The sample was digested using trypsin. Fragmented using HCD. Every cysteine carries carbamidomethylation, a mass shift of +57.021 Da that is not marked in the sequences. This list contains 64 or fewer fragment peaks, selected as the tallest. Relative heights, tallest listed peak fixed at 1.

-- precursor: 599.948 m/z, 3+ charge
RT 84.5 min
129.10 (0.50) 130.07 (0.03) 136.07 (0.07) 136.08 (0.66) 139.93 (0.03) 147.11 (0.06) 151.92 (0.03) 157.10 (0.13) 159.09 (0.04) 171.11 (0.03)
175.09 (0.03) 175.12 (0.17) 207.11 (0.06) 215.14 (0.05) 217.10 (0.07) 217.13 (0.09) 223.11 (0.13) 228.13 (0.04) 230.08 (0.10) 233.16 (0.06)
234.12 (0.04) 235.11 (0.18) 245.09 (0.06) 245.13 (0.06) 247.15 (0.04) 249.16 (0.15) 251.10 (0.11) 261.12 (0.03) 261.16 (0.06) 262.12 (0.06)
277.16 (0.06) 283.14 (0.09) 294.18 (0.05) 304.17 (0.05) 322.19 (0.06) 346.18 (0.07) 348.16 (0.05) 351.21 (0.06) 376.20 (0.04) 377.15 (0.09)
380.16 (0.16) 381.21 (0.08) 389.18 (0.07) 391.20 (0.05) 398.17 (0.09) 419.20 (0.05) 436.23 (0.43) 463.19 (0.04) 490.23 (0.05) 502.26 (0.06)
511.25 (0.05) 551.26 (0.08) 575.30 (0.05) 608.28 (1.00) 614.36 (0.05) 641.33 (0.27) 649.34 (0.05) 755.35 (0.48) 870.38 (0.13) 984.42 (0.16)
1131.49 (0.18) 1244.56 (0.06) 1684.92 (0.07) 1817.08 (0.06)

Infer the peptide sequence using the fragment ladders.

The neutral mass calculated from the precursor m/z 599.948 and charge 3+ is 1796.822 Da.

y ions, from the C-terminus, starting at water plus a proton (19.018):
y1 175.12: +156.10 = R
y2 322.19: +147.07 = F
y3 436.23: +114.04 = N
y4 551.26: +115.03 = D
y5 608.28: +57.02 = G
y6 755.35: +147.07 = F
y7 870.38: +115.03 = D
y8 984.42: +114.04 = N
y9 1131.49: +147.07 = F
y10 1244.56: +113.07 = L/I
Mass difference, last y ion to MH+: 553.27 = a gap that this step does not resolve

From a start of one proton (1.007), the b ions read from the N-terminal end:
b 157.10: +156.09 = tentatively R, or G + V, order unknown
b 304.17: +147.07 = F
b 391.20: +87.03 = S

b 391.20 plus y 1244.56 differs from the neutral mass plus two protons by 163.08 = Y

Reading, N- to C-terminus: (156.09 Da)FSYLFNDFGDNFR (unresolved stretches are given as masses). L = Leu or Ile.

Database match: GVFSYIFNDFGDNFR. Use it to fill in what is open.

GV weighs 156.090, for the gap of 156.09.
Total: 1796.816 Da calculated, 1796.822 Da from the precursor.

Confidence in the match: 99%
Explained peaks: 175.12 y1; 322.19 y2; 436.23 y3; 551.26 y4; 608.28 y5; 755.35 y6; 870.38 y7; 984.42 y8; 1131.49 y9; 1244.56 y10; 157.10 b2; 304.17 b3; 391.20 b4; 419.20 y3-NH3; 649.34 b6-H2O; 129.10 a2; 207.11 internal FS-CO; 217.10 internal FS-H2O; 223.11 internal SY-CO; 230.08 internal ND; 233.16 internal IF-CO; 235.11 internal FS; 247.15 internal VF; 249.16 internal YI-CO; 251.10 internal SY; 261.16 internal IF; 262.12 internal FN; 277.16 internal YI; 377.15 internal FND; 380.16 internal FSY-H2O; 398.17 internal FSY; 490.23 internal IFND; 511.25 internal FSYI; 136.08 immonium Y